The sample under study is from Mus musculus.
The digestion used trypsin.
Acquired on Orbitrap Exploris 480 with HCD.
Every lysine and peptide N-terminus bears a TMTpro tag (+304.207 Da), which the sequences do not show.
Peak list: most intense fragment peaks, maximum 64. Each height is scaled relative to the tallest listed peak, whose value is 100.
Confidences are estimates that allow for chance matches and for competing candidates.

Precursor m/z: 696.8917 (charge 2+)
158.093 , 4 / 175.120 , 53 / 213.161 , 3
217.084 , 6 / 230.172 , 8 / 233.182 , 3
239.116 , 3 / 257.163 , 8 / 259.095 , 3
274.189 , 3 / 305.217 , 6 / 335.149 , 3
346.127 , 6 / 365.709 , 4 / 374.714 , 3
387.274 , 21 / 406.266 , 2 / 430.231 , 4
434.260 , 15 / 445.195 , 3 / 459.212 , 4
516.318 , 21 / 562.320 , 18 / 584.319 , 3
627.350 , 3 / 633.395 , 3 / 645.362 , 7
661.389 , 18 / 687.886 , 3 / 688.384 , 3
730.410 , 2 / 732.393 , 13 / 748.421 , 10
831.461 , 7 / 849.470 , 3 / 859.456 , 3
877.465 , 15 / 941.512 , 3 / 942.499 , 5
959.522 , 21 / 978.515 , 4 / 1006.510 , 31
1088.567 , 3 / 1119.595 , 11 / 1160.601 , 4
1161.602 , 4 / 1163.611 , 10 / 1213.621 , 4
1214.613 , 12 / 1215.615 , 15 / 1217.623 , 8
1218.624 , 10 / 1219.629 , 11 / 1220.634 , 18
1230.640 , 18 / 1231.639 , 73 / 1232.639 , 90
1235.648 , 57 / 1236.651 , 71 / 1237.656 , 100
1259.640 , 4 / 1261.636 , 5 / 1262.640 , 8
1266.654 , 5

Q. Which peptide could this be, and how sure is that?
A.
1. EQVSEELVR [99%]

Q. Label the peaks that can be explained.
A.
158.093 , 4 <y1-NH3> / 175.120 , 53 <y1> / 213.161 , 3 <?>
217.084 , 6 <?> / 230.172 , 8 <?> / 233.182 , 3 <?>
239.116 , 3 <?> / 257.163 , 8 <y2-NH3> / 259.095 , 3 <?>
274.189 , 3 <y2> / 305.217 , 6 <intact tag> / 335.149 , 3 <?>
346.127 , 6 <int(SEE)> / 365.709 , 4 <?> / 374.714 , 3 <?>
387.274 , 21 <y3> / 406.266 , 2 <a1> / 430.231 , 4 <?>
434.260 , 15 <b1> / 445.195 , 3 <int(VSEE)> / 459.212 , 4 <int(SEEL)>
516.318 , 21 <y4> / 562.320 , 18 <b2> / 584.319 , 3 <?>
627.350 , 3 <y5-H2O> / 633.395 , 3 <a3> / 645.362 , 7 <y5>
661.389 , 18 <b3> / 687.886 , 3 <parent-H2O 2+> / 688.384 , 3 <parent-NH3 2+>
730.410 , 2 <b4-H2O> / 732.393 , 13 <y6> / 748.421 , 10 <b4>
831.461 , 7 <y7> / 849.470 , 3 <a5> / 859.456 , 3 <b5-H2O>
877.465 , 15 <b5> / 941.512 , 3 <y8-H2O> / 942.499 , 5 <y8-NH3>
959.522 , 21 <y8> / 978.515 , 4 <a6> / 1006.510 , 31 <b6>
1088.567 , 3 <?> / 1119.595 , 11 <b7> / 1160.601 , 4 <?>
1161.602 , 4 <?> / 1163.611 , 10 <?> / 1213.621 , 4 <?>
1214.613 , 12 <?> / 1215.615 , 15 <?> / 1217.623 , 8 <?>
1218.624 , 10 <?> / 1219.629 , 11 <?> / 1220.634 , 18 <?>
1230.640 , 18 <?> / 1231.639 , 73 <?> / 1232.639 , 90 <?>
1235.648 , 57 <?> / 1236.651 , 71 <?> / 1237.656 , 100 <?>
1259.640 , 4 <?> / 1261.636 , 5 <?> / 1262.640 , 8 <?>
1266.654 , 5 <?>

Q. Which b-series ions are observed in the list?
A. b1, b2, b3, b4, b5, b6 and b7.

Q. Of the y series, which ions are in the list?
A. y1, y2, y3, y4, y5, y6, y7 and y8.

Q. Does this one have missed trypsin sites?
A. No site was missed.

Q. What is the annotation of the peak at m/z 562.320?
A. Ion: b2. m/z: 562.320. Corresponds to the first 2 residues (EQ), charge 1+.